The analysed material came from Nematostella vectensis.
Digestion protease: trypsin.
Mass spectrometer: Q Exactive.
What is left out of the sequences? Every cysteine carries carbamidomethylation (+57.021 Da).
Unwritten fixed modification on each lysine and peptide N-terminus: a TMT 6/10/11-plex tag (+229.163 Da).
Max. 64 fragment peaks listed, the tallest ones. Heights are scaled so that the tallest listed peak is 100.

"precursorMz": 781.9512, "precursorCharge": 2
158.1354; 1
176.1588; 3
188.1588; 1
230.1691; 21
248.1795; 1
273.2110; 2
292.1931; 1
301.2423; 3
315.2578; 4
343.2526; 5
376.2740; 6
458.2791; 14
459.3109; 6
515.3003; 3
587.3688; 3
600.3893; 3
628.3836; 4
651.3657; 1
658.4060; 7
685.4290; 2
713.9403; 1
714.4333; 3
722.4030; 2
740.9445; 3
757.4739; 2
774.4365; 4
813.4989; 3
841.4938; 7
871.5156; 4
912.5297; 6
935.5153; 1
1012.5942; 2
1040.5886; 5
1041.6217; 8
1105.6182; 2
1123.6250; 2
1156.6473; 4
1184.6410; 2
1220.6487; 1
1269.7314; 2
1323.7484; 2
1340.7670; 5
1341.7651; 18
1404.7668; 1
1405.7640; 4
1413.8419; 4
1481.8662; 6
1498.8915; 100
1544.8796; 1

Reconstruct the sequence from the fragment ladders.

Precursor record: m/z 781.9512 | charge 2+ | neutral mass 1561.888 Da.

The y series is read from the C-terminus and starts from water plus a proton (19.018):
y1 376.2740: +357.2562 = K(+229.16)
y3 651.3657: +275.0917 = a gap that may be M(+15.99) + Q (this step gives no order)
y4 722.4030: +71.0373 = A
y6 935.5153: +213.1123 = a gap that may be G + R, or N + V (this step gives no order)
y8 1105.6182: +170.1029 = a gap that may be A + V, or G + L/I (this step gives no order)
y9 1220.6487: +115.0305 = D
What is left from the last y ion to MH+: 342.25 = L/I with the terminal +229.16

In the b series, reading runs from the N-terminus and begins at a proton (1.007):
b1 343.2526: +342.2453 = L/I with the terminal +229.16
b2 458.2791: +115.0265 = D
b3 515.3003: +57.0212 = G
b4 628.3836: +113.0833 = L/I
b6 841.4938: +213.1102 = a gap that may be G + R, or N + V (this step gives no order)
b7 912.5297: +71.0359 = A
b8 1040.5886: +128.0589 = Q
Spacing between the final b ion and MH+ minus water: 504.30 = a gap that may be K(+229.16) + M(+15.99) (this step gives no order)

The complement of y 376.2740 lies 147.04 from b 1040.5886: M(+15.99)

Partial sequence: LDGL[gap 213.1102]AQM[Oxidation]K. Read L as L or I.

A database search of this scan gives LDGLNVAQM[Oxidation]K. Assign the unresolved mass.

NV accounts for the 213.1102 gap (calc. 213.111).
The whole peptide comes to 1561.890 Da, against 1561.888 measured.

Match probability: 0.99
Peak annotations:
376.27	y1
651.37	y3
722.40	y4
935.52	y6
1105.62	y8
1220.65	y9
343.25	b1
458.28	b2
515.30	b3
628.38	b4
841.49	b6
912.53	b7
1040.59	b8
459.31	y2-CH4SO
587.37	y3-CH4SO
658.41	y4-CH4SO
757.47	y5-CH4SO
871.52	y6-CH4SO
1041.62	y8-CH4SO
1156.65	y9-CH4SO
1123.63	b9-CH4SO
315.26	a1
600.39	a4
813.50	a6
1012.59	a8
230.17	intact tag